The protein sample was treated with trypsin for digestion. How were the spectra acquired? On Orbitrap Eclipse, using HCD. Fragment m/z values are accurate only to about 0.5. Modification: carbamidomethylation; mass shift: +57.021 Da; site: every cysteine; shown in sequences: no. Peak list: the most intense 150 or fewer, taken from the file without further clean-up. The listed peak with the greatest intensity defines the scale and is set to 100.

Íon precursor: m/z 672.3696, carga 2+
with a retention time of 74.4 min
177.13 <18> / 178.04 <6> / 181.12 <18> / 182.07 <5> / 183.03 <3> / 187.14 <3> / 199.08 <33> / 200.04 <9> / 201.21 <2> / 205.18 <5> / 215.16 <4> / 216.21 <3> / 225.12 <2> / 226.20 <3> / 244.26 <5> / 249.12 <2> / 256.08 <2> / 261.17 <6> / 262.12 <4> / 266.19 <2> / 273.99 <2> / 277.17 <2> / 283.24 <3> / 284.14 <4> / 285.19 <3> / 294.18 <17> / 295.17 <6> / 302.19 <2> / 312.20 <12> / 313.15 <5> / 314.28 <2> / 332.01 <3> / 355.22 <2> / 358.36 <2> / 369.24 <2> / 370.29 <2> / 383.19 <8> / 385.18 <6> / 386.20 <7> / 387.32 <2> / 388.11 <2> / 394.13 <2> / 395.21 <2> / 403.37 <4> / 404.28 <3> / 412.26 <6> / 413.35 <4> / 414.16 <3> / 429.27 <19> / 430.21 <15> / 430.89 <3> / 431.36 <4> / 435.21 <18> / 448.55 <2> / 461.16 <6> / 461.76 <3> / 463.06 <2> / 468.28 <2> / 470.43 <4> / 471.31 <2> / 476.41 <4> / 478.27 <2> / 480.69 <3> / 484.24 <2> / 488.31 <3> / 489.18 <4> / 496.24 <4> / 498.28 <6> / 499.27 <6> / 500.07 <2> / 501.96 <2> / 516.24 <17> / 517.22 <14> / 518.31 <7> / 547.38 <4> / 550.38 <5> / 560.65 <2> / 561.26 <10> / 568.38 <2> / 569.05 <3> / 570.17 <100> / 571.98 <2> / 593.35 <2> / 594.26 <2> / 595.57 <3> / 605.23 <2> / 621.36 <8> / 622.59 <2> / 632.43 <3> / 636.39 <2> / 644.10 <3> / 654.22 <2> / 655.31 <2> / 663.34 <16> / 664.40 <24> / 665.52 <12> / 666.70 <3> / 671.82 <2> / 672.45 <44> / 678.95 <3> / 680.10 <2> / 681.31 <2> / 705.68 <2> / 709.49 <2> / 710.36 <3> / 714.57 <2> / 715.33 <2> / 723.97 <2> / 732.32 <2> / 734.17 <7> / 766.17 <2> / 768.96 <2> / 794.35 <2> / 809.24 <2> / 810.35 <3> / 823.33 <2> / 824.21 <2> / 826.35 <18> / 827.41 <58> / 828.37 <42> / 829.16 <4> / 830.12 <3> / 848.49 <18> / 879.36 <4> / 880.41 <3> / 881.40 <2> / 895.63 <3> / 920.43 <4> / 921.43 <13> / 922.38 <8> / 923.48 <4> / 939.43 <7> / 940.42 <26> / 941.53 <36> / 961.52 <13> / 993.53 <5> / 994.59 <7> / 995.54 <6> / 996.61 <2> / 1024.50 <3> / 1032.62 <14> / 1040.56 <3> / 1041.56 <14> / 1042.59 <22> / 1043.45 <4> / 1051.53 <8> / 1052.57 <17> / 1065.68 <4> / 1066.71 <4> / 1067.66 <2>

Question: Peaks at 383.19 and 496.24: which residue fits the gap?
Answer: The peaks are 113.05 apart, matching leucine or isoleucine (L/I) with residue mass 113.08.

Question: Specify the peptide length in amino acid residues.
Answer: It contains 12 residues.

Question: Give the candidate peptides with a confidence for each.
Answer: PTLALNLADPYR [secure]

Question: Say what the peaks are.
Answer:
b2-H2O 181.12
b2 199.08
b3-H2O 294.18
b3 312.20
b4 383.19
y3 435.21
b5-H2O 478.27
b5 496.24
b6-NH3 593.35
y5 621.36
prec-H2O(2+) 663.34
y7 848.49
y8 961.52
y9 1032.62

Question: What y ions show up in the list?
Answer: y3, y5, y7, y8 and y9.

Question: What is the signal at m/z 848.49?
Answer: The peak at m/z 848.49 is the ion y7, which here means the last 7 residues (NLADPYR), charge 1+.

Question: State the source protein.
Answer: Transcription factor JunB (Junb, P09450), residues 37 to 48.

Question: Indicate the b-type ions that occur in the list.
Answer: b2, b3, b4 and b5.